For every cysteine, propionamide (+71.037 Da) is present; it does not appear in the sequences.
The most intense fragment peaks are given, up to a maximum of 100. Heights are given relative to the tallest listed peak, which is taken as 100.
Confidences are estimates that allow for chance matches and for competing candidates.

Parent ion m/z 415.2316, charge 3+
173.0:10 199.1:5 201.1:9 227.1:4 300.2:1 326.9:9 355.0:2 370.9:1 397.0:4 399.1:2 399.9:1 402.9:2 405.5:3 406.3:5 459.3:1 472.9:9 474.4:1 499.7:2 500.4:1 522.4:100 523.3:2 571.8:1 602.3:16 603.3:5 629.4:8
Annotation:
399.1 y8^2
472.9 y9^2 +F
522.4 y10^2 +V
201.1 b2 +TV
173.0 a2
Peptide call: TVVFVSHAQAGK
Probability: 99%
Alternative assignments: none close
PTMs: none
Elemental formula: C56H90N16O16
Cleavages seen: 3 of 11
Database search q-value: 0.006
Precursor neutral mass: 1242.673 Da

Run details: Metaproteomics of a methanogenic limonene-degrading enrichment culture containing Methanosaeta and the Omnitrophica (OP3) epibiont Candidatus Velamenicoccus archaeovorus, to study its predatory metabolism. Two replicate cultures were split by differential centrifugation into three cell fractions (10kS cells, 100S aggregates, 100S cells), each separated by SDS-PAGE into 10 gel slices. Conditions of this sample: run type: fraction series; organism: Methanosaeta and Candidatus Velamenicoccus archaeovorus (enrichment culture); material: cells; medium: methanogenic medium with limonene as carbon source; fraction: gel slice 02. Proteolytic enzyme: trypsin. Tandem mass spectra were obtained on LTQ Orbitrap Velos by means of CID fragmentation. Fragment m/z values are accurate only to about 0.5.